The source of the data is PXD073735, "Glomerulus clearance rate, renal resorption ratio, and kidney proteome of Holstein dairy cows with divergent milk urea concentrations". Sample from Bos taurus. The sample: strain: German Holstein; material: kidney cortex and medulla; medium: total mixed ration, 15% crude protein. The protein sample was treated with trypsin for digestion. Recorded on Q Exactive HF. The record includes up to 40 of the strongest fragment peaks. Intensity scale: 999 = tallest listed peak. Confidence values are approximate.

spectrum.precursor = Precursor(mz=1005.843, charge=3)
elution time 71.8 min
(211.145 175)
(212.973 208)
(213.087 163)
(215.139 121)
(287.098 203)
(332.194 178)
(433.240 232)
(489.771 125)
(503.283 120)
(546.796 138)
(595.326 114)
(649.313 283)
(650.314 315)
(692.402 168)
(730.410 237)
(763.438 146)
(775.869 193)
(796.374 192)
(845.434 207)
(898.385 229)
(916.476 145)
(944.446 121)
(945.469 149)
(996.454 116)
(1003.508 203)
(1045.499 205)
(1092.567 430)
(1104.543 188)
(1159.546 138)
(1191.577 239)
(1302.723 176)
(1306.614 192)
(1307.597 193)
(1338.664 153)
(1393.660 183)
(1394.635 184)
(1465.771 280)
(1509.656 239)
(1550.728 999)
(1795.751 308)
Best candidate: THVLQLANTNPLYPDFSTSAN[Deamidated]NIQIDK
P(correct): 0.95
Theoretical neutral mass: 3014.4985 Da; Explained intensity: 54%; Bond coverage: 15 of 26; Protein: N-acetylgalactosamine kinase (GALK2, A0AAA9SZH8); Location: 109-135; Species: Bos taurus; Residues whose order the peaks leave open: T1-L6, N8-T9, P14-D15, N22-I23, Q24-K27
What each peak is:
1550.728	y14
1092.567	b10
1465.771	b13
1191.577	y11
730.410	y6
845.434	y7
1003.508	y9
775.869	y14²⁺
1104.543	y10
1302.723	b12
211.145	internal PL
692.402	b6
213.087	internal PD
1338.664	y12
763.438	b7
916.476	y8
546.796	b10²⁺
489.771	b9²⁺
503.283	y4
595.326	b11²⁺